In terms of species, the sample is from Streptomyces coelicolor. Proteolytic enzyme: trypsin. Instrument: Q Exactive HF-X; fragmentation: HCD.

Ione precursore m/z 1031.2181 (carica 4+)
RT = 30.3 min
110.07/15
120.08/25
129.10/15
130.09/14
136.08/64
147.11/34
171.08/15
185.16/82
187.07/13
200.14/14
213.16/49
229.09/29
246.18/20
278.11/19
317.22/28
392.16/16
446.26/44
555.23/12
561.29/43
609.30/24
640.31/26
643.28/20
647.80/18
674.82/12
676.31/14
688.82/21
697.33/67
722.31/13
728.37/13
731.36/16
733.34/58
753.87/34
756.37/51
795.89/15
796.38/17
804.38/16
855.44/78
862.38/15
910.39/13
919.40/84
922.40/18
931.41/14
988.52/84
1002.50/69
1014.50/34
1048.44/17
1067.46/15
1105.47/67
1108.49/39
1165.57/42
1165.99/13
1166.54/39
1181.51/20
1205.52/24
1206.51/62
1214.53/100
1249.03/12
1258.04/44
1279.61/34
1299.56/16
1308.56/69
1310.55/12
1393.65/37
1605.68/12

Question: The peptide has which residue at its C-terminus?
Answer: Lysine, K.

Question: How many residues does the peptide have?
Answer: 39 residues long.

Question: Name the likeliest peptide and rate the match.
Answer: {"VLSDGHFVFYNNLTSPDGSVEHTGDNLTGEGEGDDEAVK": "99%"}

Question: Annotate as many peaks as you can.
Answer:
1214.53: y24²⁺
919.40: y9
185.16: a2
855.44: b8
1308.56: y26²⁺
1002.50: b9
697.33: b12²⁺
1105.47: y11
136.08: Imm-Y
1206.51: y12
733.34: y7
756.37: b7
213.16: b2
1258.04: y25²⁺
446.26: y4
561.29: y5
1165.57: b10
1108.49: y22²⁺
1393.65: b12
1279.61: b11
147.11: y1
753.87: b13²⁺
229.09: int. NN
317.22: y3
640.31: b11²⁺
120.08: Imm-F
609.30: b6
1205.52: y24-H2O²⁺
688.82: b12-NH3²⁺
246.18: y2
278.11: int. YN
922.40: y18²⁺
796.38: b14-NH3²⁺ iso1
1048.44: y10
392.16: int. YNN
1299.56: y26-H2O²⁺
129.10: y1-H2O
862.38: y8
795.89: b14-NH3²⁺
110.07: Imm-H
130.09: y1-NH3
676.31: y6
1165.99: y23²⁺
187.07: int. GE
728.37: a7
1249.03: y25-H2O²⁺
1605.68: y16

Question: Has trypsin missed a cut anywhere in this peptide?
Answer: Missed sites: 0.

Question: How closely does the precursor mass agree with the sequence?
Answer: By calculation the m/z is 1031.2175, which means an error of +0.6 ppm.

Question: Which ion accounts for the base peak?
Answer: m/z: 1214.53 | Ion: y24²⁺ | Description: the last 24 residues (PDGSVEHTGDNLTGEGEGDDEAVK), charge 2+